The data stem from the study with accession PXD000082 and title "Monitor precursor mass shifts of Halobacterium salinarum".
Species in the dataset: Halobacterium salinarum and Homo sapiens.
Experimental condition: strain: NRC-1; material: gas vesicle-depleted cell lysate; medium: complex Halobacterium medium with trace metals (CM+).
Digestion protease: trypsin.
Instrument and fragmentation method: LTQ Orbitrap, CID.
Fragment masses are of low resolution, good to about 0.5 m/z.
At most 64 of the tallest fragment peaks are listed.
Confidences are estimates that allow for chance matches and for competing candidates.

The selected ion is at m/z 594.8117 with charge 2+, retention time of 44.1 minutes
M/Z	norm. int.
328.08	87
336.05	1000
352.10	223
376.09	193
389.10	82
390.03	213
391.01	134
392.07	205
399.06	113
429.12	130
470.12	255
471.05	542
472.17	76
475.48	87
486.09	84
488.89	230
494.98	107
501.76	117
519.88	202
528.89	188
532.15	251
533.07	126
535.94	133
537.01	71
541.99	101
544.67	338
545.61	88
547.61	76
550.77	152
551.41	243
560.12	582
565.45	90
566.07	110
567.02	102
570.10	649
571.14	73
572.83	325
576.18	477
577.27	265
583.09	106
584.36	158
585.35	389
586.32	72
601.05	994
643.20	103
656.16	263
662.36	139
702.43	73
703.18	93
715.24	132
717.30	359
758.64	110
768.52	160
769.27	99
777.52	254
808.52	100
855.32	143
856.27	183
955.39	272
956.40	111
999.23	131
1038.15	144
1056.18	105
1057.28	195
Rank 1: FEVLVDPDAAL
Estimated confidence: confident, 98%
Matched intensity: 28% | Cleavages seen: 6 of 10 | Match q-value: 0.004 | Source protein: Ribosome maturation protein Sdo1 (sdo1, Q9HQ87) | Species: Halobacterium salinarum | Observed mass: 1187.609 Da | Specificity: one end was not made by the enzyme
Fragment assignments: 376.09 -> b3; 389.10 -> y4; 471.05 -> b4-H2O; 472.17 -> b4-H2O M+1; 486.09 -> y5; 488.89 -> b4; 570.10 -> b5-H2O; 571.14 -> b5-H2O M+1; 583.09 -> y6-H2O; 585.35 -> precursor-H2O^2+; 601.05 -> y6; 703.18 -> b6; 1057.28 -> b10